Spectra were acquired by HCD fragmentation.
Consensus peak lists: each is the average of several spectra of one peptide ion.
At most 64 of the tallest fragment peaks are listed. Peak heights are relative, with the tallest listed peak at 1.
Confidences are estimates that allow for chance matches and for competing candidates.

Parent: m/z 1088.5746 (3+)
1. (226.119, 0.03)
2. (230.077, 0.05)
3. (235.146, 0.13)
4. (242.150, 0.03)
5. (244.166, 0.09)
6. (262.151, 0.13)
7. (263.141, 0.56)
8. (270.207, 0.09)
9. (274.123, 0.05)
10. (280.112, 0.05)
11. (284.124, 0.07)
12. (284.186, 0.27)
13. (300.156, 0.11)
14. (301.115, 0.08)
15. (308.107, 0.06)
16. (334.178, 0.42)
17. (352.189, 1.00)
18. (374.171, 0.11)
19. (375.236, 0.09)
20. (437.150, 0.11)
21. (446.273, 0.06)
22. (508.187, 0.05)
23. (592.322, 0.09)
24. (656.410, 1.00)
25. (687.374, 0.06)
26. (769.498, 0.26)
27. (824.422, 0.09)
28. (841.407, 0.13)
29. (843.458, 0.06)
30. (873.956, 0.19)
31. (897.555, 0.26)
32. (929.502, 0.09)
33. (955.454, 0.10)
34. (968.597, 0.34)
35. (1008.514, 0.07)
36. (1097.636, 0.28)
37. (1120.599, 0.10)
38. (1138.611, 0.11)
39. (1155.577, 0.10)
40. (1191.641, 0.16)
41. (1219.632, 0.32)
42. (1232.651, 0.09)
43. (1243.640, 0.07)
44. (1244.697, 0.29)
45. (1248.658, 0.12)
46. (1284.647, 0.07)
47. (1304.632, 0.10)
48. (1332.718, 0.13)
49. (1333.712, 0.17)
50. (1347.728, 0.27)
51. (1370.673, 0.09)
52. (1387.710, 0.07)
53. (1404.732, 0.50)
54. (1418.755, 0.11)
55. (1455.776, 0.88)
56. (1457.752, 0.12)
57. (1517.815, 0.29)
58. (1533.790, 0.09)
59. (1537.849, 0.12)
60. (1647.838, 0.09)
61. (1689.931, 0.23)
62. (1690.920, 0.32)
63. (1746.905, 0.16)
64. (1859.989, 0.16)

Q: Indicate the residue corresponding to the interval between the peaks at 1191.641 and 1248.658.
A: A residue mass of 57.021, that of glycine (G), matches the observed gap of 57.017.

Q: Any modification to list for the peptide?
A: Yes, specifically carbamidomethylation on C19.

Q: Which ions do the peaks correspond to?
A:
| m/z | ion |
|---|---|
| 230.077 | int(DN) |
| 242.150 | int(QI) |
| 262.151 | y2 |
| 274.123 | int(IC[+57.0215]) |
| 280.112 | int(C[+57.0215]F-CO) |
| 300.156 | b3 |
| 301.115 | int(ADN) |
| 308.107 | int(C[+57.0215]F) |
| 375.236 | y3 |
| 437.150 | int(C[+57.0215]FE) |
| 446.273 | y4 |
| 508.187 | int(C[+57.0215]FEA) |
| 656.410 | y6 |
| 769.498 | y7 |
| 824.422 | b16++ |
| 873.956 | b17++ |
| 897.555 | y8 |
| 968.597 | y9 |
| 1097.636 | y10 |
| 1120.599 | b10 |
| 1191.641 | b11 |
| 1244.697 | y11 |
| 1248.658 | b12 |
| 1347.728 | b13 |
| 1387.710 | y12-NH3 |
| 1404.732 | y12 |
| 1418.755 | b14 |
| 1517.815 | y13 |
| 1533.790 | b15 |
| 1647.838 | b16 |
| 1746.905 | b17 |
| 1859.989 | b18 |

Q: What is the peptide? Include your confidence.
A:
* LADVQTLLHEAGVADNVIC[+57.0215]FEAQIPLALSR: very strong